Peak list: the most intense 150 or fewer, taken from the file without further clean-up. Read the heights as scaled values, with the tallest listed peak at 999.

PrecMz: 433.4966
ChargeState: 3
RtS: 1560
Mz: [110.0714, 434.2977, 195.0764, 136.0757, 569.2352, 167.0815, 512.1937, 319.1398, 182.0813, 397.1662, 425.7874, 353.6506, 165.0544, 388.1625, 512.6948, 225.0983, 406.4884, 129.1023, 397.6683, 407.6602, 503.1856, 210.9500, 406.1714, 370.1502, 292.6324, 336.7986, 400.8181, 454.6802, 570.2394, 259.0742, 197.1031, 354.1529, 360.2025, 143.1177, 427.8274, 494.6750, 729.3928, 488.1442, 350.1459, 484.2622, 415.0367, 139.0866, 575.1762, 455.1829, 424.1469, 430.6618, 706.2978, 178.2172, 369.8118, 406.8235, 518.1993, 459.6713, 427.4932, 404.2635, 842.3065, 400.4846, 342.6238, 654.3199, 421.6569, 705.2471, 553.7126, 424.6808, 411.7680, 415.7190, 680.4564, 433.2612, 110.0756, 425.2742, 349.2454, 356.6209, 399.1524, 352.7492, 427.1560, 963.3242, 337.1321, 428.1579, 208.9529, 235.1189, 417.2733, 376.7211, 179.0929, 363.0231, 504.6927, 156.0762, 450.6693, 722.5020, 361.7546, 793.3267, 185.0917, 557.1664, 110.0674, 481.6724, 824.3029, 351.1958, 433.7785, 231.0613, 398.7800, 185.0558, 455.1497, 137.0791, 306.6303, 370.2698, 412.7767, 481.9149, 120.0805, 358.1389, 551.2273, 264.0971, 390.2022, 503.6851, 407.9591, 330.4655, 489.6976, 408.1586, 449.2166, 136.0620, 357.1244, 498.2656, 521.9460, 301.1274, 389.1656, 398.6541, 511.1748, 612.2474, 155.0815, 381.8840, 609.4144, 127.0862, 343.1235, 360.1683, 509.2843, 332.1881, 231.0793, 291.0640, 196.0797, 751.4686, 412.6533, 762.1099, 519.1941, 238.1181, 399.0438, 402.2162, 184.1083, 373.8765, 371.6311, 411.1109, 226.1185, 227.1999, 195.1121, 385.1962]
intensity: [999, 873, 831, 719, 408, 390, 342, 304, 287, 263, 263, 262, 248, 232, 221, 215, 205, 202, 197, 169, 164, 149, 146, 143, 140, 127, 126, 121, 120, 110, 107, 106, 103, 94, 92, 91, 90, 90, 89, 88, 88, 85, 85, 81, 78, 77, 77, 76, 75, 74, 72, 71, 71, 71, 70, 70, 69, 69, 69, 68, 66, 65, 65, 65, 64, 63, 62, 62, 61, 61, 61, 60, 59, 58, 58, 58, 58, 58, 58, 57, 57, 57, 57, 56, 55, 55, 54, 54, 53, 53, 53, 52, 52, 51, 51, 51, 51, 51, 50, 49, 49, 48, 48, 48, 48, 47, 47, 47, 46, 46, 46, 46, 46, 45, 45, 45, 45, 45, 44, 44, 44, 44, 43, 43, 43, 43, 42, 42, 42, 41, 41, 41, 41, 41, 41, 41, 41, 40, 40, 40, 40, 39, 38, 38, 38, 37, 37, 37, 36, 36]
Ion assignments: 110.0714 (imm(H)); 136.0757 (imm(Y)); 137.0791 (imm(Y) M+1); 182.0813 (y1); 197.1031 (SH-28 internal); 225.0983 (SH internal); 231.0613 (DD internal); 259.0742 (b2-17); 301.1274 (y2-18); 319.1398 (y2); 353.6506 (y5^2+); 354.1529 (y5^2+ M+1); 356.6209 (b6-18^2+); 357.1244 (b6-18^2+ M+1); 388.1625 (y3-18); 389.1656 (y3-18 M+1); 397.1662 (y6^2+); 397.6683 (y6^2+ M+1); 406.1714 (y3); 427.4932 (parent-18^3+); 427.8274 (parent-18^3+ M+1); 428.1579 (parent-18^3+ M+2); 454.6802 (y7^2+); 455.1497 (DDSH internal); 455.1829 (y7^2+ M+1); 481.6724 (b8-18^2+); 488.1442 (b4-18); 503.1856 (y8-18^2+); 503.6851 (y8-18^2+ M+1); 512.1937 (y8^2+); 512.6948 (y8^2+ M+1); 551.2273 (y4-18); 569.2352 (y4); 570.2394 (y4 M+1); 575.1762 (b5-18); 706.2978 (y5); 793.3267 (y6)
Top candidate: QM[+15.9949]DDSHYSHY (secure, 99%)
Error: +0.8 ppm
Share of listed intensity explained: 41%
Bond coverage: 8 of 9
Protein match: Dedicator of cytokinesis protein 5 (DOCK5, Q9H7D0)
Organism: Homo sapiens
Residues the ladder does not order: Q1-M2

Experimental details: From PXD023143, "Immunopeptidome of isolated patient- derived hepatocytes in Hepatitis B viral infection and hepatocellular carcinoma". organism=Homo sapiens. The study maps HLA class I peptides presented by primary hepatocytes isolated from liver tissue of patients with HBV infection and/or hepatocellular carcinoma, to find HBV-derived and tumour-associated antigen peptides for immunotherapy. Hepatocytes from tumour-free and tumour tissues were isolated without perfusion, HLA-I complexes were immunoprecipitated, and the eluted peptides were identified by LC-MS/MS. Peptides analyzed as is, no protease digest. The instrument in this experiment was Orbitrap Fusion Lumos; ions were fragmented by HCD.